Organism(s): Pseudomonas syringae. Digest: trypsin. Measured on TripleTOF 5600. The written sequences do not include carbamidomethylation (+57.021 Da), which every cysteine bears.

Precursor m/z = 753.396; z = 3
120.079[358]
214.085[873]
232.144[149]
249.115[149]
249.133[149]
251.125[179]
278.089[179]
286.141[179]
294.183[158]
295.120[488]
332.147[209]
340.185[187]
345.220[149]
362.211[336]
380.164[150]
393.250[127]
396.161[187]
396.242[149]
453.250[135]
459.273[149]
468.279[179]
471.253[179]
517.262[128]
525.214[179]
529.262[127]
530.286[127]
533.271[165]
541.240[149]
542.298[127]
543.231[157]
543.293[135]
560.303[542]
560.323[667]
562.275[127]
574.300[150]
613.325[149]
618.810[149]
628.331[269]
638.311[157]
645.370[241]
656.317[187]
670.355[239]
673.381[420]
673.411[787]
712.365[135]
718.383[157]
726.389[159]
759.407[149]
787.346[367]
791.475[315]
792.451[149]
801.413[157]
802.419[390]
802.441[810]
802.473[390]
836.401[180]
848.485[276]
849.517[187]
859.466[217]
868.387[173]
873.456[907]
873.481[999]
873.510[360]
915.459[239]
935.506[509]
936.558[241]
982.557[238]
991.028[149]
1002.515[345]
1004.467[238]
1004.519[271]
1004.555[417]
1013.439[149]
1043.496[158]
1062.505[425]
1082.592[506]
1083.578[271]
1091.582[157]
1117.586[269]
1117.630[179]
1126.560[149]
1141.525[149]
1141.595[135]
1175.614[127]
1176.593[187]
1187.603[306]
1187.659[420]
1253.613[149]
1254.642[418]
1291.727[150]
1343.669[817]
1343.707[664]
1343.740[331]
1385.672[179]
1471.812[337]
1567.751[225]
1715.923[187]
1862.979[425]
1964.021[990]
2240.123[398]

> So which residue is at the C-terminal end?
The residue is arginine (R).

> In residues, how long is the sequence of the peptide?
19 residues long.

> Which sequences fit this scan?
FM[Oxidation]TFLMKPEIMAEITNAVR
Estimated confidence: 0.99
Other possibilities: none found

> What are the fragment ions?
120.079 [imm. F]; 345.220 [y3]; 362.211 [int. TFL]; 396.161 [b3]; 459.273 [y4]; 525.214 [b4-H2O]; 542.298 [y5-H2O]; 543.231 [b4]; 543.293 [y5-NH3]; 560.323 [y5]; 562.275 [b9-H2O^2]; 618.810 [b10-H2O^2]; 638.311 [b5-H2O]; 656.317 [b5]; 673.411 [y6]; 787.346 [b6]; 802.441 [y7]; 873.481 [y8]; 915.459 [b7]; 1004.519 [y9]; 1117.586 [y10]; 1141.525 [b9]; 1254.642 [b10]; 1343.707 [y12]; 1385.672 [b11]; 1471.812 [y13]; 1567.751 [b13-H2O]; 1715.923 [y15]; 1862.979 [y16]; 1964.021 [y17]

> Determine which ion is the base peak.
The ion at m/z 873.481 is y8, corresponding to the last 8 residues (AEITNAVR), charge 1+.

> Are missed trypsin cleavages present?
The peptide contains none.